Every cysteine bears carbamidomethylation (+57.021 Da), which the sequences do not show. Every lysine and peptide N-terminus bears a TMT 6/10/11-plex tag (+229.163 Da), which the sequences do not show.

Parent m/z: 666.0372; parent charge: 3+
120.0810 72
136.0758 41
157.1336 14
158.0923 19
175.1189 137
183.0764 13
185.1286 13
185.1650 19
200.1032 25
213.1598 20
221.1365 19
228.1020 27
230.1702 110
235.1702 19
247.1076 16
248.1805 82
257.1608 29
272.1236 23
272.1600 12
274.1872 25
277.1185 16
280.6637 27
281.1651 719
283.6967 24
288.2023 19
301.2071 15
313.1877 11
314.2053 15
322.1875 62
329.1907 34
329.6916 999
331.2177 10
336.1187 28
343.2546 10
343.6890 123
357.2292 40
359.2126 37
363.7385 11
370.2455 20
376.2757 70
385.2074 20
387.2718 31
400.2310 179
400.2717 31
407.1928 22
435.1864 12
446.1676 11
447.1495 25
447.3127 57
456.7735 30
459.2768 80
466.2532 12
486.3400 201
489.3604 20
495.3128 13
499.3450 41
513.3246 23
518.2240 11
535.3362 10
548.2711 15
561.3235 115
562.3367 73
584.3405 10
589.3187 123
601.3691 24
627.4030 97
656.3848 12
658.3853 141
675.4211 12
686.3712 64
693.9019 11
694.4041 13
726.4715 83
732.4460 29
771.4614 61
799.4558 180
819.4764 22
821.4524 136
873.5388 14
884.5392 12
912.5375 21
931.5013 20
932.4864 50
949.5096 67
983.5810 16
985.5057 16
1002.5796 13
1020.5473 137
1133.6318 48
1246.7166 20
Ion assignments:
- 175.1189: y1
- 274.1872: y2
- 387.2718: y3
- 486.3400: y4
- 601.3691: y5
- 658.3853: y6
- 821.4524: y7
- 949.5096: y8
- 1020.5473: y9
- 1133.6318: y10
- 1246.7166: y11
- 359.2126: b1
- 158.0923: y1-NH3
- 257.1608: y2-NH3
- 370.2455: y3-NH3
- 584.3405: y5-NH3
- 931.5013: y8-H2O
- 932.4864: y8-NH3
- 466.2532: y8-H2O²⁺
- 589.3187: b3-CH4SO
- 686.3712: b4-CH4SO
- 799.4558: b5-CH4SO
- 912.5375: b6-CH4SO
- 983.5810: b7-CH4SO
- 331.2177: a1
- 157.1336: int IA-CO
- 185.1286: int IA
- 185.1650: int VL-CO
- 200.1032: int AQ
- 213.1598: int VL
- 272.1236: int GDV
- 313.1877: int IAQ
- 336.1187: int YGD
- 385.2074: int GDVL
- 435.1864: int YGDV
- 120.0810: Imm-F
- 136.0758: Imm-Y
- 230.1702: tag ion
Match: EM(+15.99)FPIIAQYGDVLVR
Match probability: 85%
Formula: C89[13C]4H147N20[15N]O25S; Mass error: +9.8 ppm; Bonds covered: 12 of 14; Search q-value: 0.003; Protein's organism: Homo sapiens; Neutral mass: 1995.090 Da; Order not shown by the fragments: M2-P4

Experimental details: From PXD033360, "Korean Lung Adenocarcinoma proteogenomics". Taxon: Homo sapiens. Recorded for this sample: material: lung tissue; clinical group: never-smoker lung adenocarcinoma without EGFR or ALK alteration; extract: tryptic peptides, high-pH reversed-phase fraction, global proteome; fraction: 3. Digest: trypsin. How were the spectra acquired? On Q Exactive, using HCD.